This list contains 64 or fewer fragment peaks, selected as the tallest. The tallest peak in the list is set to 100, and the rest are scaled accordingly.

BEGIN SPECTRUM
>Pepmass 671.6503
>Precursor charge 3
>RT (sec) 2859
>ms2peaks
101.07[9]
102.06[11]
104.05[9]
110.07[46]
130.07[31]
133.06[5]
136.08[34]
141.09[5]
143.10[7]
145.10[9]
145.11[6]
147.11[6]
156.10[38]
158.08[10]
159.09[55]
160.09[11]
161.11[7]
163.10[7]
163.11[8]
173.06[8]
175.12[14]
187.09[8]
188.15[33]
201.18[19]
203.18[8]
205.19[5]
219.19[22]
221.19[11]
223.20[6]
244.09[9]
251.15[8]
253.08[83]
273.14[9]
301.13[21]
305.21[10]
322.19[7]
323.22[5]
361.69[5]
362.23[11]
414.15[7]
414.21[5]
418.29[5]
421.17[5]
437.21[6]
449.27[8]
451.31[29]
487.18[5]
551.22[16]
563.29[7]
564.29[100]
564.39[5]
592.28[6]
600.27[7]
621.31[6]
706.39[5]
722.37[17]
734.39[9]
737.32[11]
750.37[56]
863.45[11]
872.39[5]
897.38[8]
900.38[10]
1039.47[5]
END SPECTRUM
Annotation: 551.22 -> y4; 362.23 -> b1 +[iTRAQ8plex]-G; 449.27 -> b2 +S; 564.29 -> b3 +D; 750.37 -> b4 +W; 863.45 -> b5 +L; 102.06 -> y1-H2O; 722.37 -> a4; 414.21 -> internal-IHY; 437.21 -> internal-DAIH; 101.07 -> Imm-Q; 104.05 -> Imm-M; 110.07 -> Imm-H; 136.08 -> Imm-Y; 159.09 -> Imm-W; 305.21 -> intact tag
Best candidate: [iTRAQ8plex]-GSDWLGDQDAIHYMT - uncertain
Precursor neutral mass: 2011.929 Da

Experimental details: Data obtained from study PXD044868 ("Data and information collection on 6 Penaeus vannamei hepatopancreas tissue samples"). The biological source of the sample is Penaeus vannamei. The sample: material: hepatopancreas; treatment: white spot syndrome virus infection; time: 12 h post infection. Digestion was done with trypsin. Measurements were performed with Q Exactive HF as the instrument.